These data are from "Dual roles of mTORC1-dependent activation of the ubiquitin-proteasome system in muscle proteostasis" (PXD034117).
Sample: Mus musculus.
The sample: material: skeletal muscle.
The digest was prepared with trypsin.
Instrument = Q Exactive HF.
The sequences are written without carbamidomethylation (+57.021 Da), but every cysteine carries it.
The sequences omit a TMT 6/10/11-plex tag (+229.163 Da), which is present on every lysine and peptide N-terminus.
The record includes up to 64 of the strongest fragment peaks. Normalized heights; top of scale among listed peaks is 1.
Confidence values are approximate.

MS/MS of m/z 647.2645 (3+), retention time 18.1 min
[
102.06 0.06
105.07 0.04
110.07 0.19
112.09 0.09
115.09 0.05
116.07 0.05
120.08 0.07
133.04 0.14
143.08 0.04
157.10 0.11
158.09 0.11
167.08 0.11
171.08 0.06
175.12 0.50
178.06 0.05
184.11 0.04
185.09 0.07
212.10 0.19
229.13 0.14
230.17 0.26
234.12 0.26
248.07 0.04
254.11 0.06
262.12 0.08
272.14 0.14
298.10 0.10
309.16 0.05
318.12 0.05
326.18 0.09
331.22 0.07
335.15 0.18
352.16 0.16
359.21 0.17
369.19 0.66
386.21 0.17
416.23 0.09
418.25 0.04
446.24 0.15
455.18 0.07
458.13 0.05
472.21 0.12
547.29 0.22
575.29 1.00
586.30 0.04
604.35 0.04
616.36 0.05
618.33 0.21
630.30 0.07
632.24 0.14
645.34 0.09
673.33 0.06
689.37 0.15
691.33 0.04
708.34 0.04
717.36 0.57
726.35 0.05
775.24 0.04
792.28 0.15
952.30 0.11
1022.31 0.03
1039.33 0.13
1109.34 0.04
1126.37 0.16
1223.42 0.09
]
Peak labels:
mz,ion
575.29,b3
717.36,b5
175.12,y1
230.17,intact tag
547.29,a3
110.07,immonium H
335.15,y2
359.21,b1
1126.37,y8
689.37,a5
792.28,y5
446.24,b2
632.24,y4
133.04,immonium C(cam)
1039.33,y7
472.21,y3
167.08,int PS-H2O
952.30,y6
157.10,int PS-CO
158.09,y1-NH3
298.10,int CH
112.09,immonium R-NH3
1223.42,y9
185.09,int PS
455.18,y3-NH3
331.22,a1
102.06,immonium E
318.12,y2-NH3
115.09,int AA-CO
458.13,int CCH
418.25,a2
248.07,int SC
143.08,int AA
775.24,y5-NH3
1109.34,y8-NH3
1022.31,y7-NH3
Candidate: ESEAAPSSCCCHCR, high
Mods: only the fixed ones; Error: +3.8 ppm; Cleavages seen: 12 of 13; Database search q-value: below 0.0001; From protein: Selenoprotein P (Selenop, P70274); Protein positions: 292-305; Observed mass: 1938.772 Da; Residues whose order the peaks leave open: none